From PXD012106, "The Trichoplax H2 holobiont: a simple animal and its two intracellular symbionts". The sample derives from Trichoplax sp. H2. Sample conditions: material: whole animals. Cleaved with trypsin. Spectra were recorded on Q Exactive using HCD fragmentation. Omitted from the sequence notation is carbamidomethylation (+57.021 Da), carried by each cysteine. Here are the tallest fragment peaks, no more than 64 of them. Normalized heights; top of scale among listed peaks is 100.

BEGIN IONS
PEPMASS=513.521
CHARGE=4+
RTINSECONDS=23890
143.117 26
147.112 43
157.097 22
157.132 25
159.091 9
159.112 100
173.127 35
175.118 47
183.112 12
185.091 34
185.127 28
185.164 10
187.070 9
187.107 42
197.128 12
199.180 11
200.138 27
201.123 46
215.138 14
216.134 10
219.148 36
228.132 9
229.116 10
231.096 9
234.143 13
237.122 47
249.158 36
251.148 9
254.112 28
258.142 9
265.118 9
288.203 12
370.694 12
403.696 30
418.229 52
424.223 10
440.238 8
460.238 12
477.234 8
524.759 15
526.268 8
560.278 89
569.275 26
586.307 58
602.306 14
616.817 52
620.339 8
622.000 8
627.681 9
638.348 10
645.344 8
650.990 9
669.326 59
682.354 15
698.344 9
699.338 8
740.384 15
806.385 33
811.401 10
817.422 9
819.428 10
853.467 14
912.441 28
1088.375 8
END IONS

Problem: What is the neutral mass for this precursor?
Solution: 2050.055 Da, which is the difference m/z − 1.00728 multiplied by 4.

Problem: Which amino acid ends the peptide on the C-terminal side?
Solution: Lysine, i.e. K.

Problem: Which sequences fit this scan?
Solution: SPSLGLTYLAELHGGHPSSK
Confidence in the match: firm, 99%
Lower-ranked matches: n/a

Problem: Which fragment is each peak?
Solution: 560.28 [y11++]; 669.33 [y7]; 616.82 [y12++]; 418.23 [y4]; 147.11 [y1]; 185.09 [b2]; 806.39 [y8]; 403.70 [y8++]; 254.11 [b3-H2O]; 157.10 [a2]; 524.76 [y10++]; 234.14 [y2]; 460.24 [y9++]; 638.35 [b7-H2O]; 216.13 [y2-H2O]; 698.34 [y13++]; 817.42 [b16++]; 258.14 [int. SLG]; 477.23 [int. YLAE]

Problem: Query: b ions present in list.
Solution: b2 and b16.

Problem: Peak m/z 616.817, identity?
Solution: Peak m/z 616.817 -> y12++: the last 12 residues (LAELHGGHPSSK), charge 2+.

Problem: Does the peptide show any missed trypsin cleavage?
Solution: There are none.

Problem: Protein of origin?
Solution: alpha-1,2-Mannosidase (TRIADDRAFT_25192, B3RY16, Trichoplax adhaerens), residues 251 to 270.